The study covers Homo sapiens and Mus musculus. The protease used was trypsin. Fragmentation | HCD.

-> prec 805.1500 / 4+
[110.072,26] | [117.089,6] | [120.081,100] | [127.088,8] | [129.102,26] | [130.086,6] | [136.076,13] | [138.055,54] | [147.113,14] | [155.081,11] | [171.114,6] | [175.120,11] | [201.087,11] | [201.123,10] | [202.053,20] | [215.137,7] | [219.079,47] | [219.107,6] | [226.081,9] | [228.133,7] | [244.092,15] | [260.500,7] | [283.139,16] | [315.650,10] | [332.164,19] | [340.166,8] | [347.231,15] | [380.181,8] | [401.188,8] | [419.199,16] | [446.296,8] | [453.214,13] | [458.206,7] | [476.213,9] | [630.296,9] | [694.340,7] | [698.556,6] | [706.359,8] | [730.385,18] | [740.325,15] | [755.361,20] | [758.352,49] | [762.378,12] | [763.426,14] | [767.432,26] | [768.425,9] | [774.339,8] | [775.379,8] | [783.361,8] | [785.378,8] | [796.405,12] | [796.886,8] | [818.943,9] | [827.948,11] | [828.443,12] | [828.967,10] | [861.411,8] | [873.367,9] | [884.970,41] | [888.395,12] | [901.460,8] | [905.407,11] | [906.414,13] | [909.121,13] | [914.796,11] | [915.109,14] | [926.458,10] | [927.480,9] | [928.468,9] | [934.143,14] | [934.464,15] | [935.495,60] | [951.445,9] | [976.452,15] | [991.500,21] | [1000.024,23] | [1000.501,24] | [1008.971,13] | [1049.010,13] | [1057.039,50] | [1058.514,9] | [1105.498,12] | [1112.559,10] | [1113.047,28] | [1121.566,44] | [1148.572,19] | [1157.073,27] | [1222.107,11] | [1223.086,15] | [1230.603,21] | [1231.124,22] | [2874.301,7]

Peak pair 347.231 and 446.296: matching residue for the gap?
Observed 99.065, residue mass 99.068, matched to valine (V).

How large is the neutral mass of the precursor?
3216.571 Da, found by subtracting 1.00728 from the m/z and multiplying the difference by 4.

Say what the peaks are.
* 110.072 = Imm-H
* 120.081 = Imm-F
* 129.102 = y(1)-H2O
* 130.086 = y(1)-NH3
* 147.113 = y(1)
* 155.081 = b(2)-CH4SO
* 201.087 = int(AE)
* 201.123 = int(LS)
* 215.137 = y(4)-NH3++
* 219.079 = b(2)
* 226.081 = int(EN-H2O)
* 244.092 = int(EN)
* 283.139 = int(PGQ)
* 332.164 = b(3)
* 347.231 = y(3)
* 401.188 = b(4)-H2O
* 419.199 = b(4)
* 446.296 = y(4)
* 458.206 = b(5)-H2O
* 476.213 = b(5)
* 630.296 = b(7)
* 740.325 = b(8)-H2O
* 758.352 = b(8)
* 763.426 = y(13)++
* 767.432 = y(7)
* 818.943 = y(14)-H2O++
* 827.948 = y(14)++
* 828.443 = y(14)++ M+1
* 884.970 = y(15)++
* 888.395 = b(9)-NH3
* 905.407 = b(9)
* 914.796 = y(24)+++
* 935.495 = y(16)++
* 976.452 = b(10)
* 991.500 = y(17)-NH3++
* 1000.024 = y(17)++
* 1000.501 = y(27)+++
* 1057.039 = y(18)++
* 1105.498 = b(11)
* 1112.559 = y(19)-H2O++
* 1113.047 = y(19)-NH3++
* 1121.566 = y(19)++
* 1148.572 = y(20)-NH3++
* 1157.073 = y(20)++
* 1222.107 = y(21)-NH3++
* 1230.603 = y(21)++

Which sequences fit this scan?
AM[Oxidation]LSGPGQFAENETNEVNFREIPSHVLSK, 0.90

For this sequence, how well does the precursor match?
The calculated m/z comes out at 805.1450, for an error of +6.2 ppm.